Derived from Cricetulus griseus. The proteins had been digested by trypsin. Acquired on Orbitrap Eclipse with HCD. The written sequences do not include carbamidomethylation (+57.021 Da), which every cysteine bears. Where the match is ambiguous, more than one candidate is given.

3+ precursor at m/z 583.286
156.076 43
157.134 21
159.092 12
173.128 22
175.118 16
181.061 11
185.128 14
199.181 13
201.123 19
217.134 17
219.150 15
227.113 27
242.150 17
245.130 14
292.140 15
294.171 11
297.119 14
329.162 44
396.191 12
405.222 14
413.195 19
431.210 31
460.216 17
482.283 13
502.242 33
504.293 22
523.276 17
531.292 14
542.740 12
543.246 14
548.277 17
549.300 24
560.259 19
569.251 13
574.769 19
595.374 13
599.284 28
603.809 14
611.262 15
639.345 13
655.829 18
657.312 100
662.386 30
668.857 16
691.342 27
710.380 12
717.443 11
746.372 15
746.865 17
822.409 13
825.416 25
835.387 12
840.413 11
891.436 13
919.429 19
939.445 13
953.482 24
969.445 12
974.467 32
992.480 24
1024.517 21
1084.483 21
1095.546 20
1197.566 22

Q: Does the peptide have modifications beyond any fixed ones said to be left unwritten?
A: No, there is none to report.

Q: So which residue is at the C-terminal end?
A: That is histidine (H).

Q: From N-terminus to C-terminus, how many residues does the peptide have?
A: The peptide has 16 residues.

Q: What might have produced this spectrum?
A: GPHLVQSDGTVPFWAH 99%

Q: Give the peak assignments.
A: 156.076 y1; 227.113 y2; 413.195 y3; 560.259 y4; 657.312 y5; 329.162 y5^2; 292.140 b3; 405.222 b4; 504.293 b5; 891.436 b9; 992.480 b10; 974.467 b10-18; 431.210 PFW internal; 502.242 PFWA internal; 159.092 imm. W

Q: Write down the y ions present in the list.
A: y1, y2, y3, y4 and y5.

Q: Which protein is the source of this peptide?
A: Lectin, mannose-binding, 1 (Lman1, A0A8C2LZ98), residues 62 to 77.

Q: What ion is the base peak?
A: The peak at m/z 657.312 is assigned to y5, which represents the last 5 residues (PFWAH), charge 1+.

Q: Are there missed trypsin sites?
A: Zero missed sites.